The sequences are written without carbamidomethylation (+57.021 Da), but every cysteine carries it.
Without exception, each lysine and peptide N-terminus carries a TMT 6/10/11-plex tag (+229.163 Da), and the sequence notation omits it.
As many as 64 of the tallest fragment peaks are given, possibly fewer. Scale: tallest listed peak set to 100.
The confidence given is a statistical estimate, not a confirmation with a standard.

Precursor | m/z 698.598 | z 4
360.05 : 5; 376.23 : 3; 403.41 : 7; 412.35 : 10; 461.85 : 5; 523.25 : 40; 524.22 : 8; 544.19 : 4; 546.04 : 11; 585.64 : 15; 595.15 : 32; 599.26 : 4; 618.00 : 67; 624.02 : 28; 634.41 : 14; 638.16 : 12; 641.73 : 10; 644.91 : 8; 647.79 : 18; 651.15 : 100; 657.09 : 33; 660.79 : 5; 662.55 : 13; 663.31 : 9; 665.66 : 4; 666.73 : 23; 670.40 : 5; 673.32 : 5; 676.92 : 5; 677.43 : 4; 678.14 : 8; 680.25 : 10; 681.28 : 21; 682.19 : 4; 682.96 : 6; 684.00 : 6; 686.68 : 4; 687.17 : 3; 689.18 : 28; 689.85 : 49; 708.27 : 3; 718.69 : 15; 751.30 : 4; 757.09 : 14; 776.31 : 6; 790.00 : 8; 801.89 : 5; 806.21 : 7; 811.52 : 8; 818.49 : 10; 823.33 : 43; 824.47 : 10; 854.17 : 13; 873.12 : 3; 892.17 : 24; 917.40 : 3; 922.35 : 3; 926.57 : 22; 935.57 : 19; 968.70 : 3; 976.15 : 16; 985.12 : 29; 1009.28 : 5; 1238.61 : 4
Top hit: STQTVAVHHPQYGFSVQGDYQGR
Estimated confidence: 0.99
Lower-ranked matches: none found
PTMs: only the fixed ones | Chemical formula: C120[13C]4H184N35[15N]O38 | Neutral mass: 2790.363 Da
Fragment ions: y3 = 360.05; y4 = 523.25; y5 = 638.16; y7 = 823.33; y7^2 = 412.35; y8 = 922.35; y8^2 = 461.85; y9 = 1009.28; y12^2 = 689.18; b11^2 = 708.27; b12^2 = 790.00; b13^2 = 818.49; b14^2 = 892.17; b14^3 = 595.15; b15^2 = 935.57; b15^3 = 624.02; b16^2 = 985.12; b16^3 = 657.09; b19^3 = 757.09; b20^3 = 811.52; b21^3 = 854.17; y7-17 = 806.21; b15-18^2 = 926.57; b16-18^2 = 976.15; b13^3 or b3 = 546.04; y4+i = 524.22; y7+i = 824.47

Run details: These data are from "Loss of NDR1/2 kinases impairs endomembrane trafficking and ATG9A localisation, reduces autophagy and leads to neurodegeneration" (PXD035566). Species: Mus musculus. The study asks how loss of the kinases NDR1 and NDR2 in neurons affects brain proteostasis, endocytosis and autophagy. Hippocampi from five neuron-specific Ndr1/2 double knockout mice and five control littermates at postnatal day 20 were TMT 10-plex labelled and analysed for total proteome and phosphoproteome. Only two runs are deposited: one high-pH fraction of the total proteome acquired with two fragmentation methods. Sample details: strain: C57BL/6J background; material: hippocampus; time: postnatal day 20; extract: total proteome (phospho-enrichment flow-through), high-pH reversed-phase fraction; tmt mix: 5 control and 5 Ndr1/2 double knockout hippocampi; fraction: high-pH fraction 4. Enzymatic digestion was performed using trypsin. Measured on Orbitrap Eclipse (CID). The fragment scans are low resolution (about ±0.5 m/z).